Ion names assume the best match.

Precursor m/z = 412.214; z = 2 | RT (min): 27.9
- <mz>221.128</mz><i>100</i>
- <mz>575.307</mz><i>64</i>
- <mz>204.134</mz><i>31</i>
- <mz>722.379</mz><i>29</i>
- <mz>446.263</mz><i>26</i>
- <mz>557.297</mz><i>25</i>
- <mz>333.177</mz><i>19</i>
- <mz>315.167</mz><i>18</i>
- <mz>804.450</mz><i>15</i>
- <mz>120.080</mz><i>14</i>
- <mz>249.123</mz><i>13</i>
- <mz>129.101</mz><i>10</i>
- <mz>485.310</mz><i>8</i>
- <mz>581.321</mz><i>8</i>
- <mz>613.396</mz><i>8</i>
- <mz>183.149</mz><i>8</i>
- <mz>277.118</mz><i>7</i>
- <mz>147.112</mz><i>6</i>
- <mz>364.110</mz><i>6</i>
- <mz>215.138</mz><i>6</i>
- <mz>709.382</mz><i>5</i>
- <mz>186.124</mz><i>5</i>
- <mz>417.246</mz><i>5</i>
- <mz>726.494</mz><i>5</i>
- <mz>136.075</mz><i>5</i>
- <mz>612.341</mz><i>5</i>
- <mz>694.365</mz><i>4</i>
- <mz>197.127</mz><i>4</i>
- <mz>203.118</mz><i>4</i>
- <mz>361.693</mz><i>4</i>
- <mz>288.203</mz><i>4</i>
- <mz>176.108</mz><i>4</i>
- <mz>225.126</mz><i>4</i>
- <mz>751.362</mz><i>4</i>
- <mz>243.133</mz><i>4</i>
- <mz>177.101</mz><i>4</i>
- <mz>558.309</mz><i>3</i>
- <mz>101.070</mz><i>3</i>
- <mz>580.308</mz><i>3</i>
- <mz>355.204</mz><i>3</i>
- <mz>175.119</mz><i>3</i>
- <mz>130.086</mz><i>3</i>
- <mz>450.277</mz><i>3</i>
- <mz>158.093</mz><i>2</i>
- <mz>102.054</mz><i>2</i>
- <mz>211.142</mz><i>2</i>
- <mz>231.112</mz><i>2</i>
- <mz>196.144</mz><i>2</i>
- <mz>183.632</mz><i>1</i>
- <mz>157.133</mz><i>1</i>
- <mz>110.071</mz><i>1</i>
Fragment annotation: 147.11 y1+ | 204.13 y2+ | 333.18 y3+ | 446.26 y4+ | 575.31 y5+ | 722.38 y6+ | 361.69 y6++ | 249.12 b2+ | 129.10 y1-H2O+ | 130.09 y1-NH3+ | 186.12 y2-H2O+ | 315.17 y3-H2O+ | 557.30 y5-H2O+ | 231.11 b2-H2O+ | 221.13 a2+ | 215.14 internal EL-CO | 225.13 internal EL-H2O | 243.13 internal EL | 277.12 internal FE | 102.05 imm(E) | 120.08 imm(F)
What it could be:
#1 TFELEGK | 99%
Modifications: none
Share of listed intensity explained: 74%
Bonds covered: 6 of 6
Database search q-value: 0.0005
From protein: Cathepsin D (cathD, Q7K485)
Position in protein: 328-334
Organism: Drosophila melanogaster
Residues whose order the peaks leave open: none

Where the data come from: The sample under study is from Drosophila melanogaster. The peptides result from digestion with trypsin. Note that the instrument was Orbitrap Fusion Lumos.